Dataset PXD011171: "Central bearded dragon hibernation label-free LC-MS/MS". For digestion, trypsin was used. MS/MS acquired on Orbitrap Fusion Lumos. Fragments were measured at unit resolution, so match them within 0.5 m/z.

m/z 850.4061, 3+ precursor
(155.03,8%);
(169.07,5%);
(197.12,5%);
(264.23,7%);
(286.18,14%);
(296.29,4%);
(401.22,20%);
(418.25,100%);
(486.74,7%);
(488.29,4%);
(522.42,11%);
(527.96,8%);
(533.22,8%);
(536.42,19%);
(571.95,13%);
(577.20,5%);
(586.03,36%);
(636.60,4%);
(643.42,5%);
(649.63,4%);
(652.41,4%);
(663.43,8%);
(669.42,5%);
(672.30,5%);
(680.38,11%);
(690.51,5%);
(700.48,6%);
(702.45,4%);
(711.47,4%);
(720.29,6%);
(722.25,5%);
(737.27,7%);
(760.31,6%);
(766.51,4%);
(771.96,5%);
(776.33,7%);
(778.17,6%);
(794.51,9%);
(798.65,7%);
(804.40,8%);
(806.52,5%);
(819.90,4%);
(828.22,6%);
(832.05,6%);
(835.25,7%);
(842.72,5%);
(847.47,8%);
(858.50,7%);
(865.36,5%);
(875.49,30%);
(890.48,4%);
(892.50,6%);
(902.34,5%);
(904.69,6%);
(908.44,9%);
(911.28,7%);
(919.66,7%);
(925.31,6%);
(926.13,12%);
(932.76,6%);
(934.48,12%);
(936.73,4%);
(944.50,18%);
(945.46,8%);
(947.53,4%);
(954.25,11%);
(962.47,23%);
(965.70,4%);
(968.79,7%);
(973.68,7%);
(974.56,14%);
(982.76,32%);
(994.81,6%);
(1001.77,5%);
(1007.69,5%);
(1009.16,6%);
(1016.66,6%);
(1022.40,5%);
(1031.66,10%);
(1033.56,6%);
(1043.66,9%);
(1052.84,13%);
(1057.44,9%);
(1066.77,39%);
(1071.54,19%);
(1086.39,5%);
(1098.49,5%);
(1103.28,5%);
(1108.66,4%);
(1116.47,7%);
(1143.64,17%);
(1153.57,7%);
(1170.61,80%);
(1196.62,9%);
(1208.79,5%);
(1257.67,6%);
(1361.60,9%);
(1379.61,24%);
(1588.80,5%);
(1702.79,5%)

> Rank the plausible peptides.
#1 HGGYKFNAPVVPSSFNFGGPAPGMN, near certain

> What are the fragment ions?
- 264.23: y2
- 401.22: y4-17
- 418.25: y4
- 486.74: b9^2+
- 536.42: b10^2+
- 586.03: b11^2+
- 643.42: y7
- 672.30: b6-18
- 804.40: b7
- 847.47: y9 or a8
- 875.49: b8
- 944.50: a9
- 954.25: b18^2+
- 982.76: b19^2+
- 1057.44: b21-18^2+
- 1066.77: b21^2+
- 1071.54: b10
- 1143.64: b23^2+
- 1153.57: b11-17
- 1170.61: b11
- 1361.60: y14-18
- 1379.61: y14
- 1588.80: b15
- 1702.79: b16

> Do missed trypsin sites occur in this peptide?
Total missed: 1 (after K5).